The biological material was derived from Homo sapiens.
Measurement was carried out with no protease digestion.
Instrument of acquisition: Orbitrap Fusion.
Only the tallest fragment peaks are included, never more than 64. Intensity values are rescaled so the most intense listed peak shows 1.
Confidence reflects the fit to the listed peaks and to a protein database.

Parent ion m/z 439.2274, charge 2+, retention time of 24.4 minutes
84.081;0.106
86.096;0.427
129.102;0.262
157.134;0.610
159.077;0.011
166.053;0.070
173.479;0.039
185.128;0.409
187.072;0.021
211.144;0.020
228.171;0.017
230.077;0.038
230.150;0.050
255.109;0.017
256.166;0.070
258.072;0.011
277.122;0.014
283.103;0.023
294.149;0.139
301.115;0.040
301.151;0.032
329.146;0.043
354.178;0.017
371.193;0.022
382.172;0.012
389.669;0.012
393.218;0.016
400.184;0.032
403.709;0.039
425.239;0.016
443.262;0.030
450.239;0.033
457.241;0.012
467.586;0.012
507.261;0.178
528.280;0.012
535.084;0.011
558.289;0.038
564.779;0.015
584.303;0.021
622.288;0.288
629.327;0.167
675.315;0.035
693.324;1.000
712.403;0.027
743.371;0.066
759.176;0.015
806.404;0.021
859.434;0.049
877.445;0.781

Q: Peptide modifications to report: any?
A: Yes, it bears oxidation on M9.

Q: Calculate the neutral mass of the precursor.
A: 876.440 Da, calculated as (m/z − 1.00728) × 2.

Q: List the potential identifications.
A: ALADGGVKM[Oxidation] (99%)

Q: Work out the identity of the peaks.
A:
84.081  imm. K-NH3
86.096  imm. L/I
157.134  a2+
159.077  int. AD-CO
166.053  y1+
185.128  b2+
187.072  int. AD
228.171  a3+
230.077  int. DGG
230.150  y2-CH4SO+
256.166  b3+
277.122  y2-NH3+
294.149  y2+
301.115  int. ADGG
329.146  int. DGGV
371.193  b4+
393.218  y3+
403.709  y8++
443.262  y5-CH4SO+
450.239  y4+
507.261  y5+
558.289  y6-CH4SO+
584.303  b7+
622.288  y6+
629.327  y7-CH4SO+
675.315  y7-H2O+
693.324  y7+
712.403  b8+
806.404  y8+
877.445  p+

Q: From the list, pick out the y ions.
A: y1, y2, y3, y4, y5, y6, y7 and y8.

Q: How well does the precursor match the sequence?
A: Theory gives m/z 439.2260; the error is then +3.1 ppm.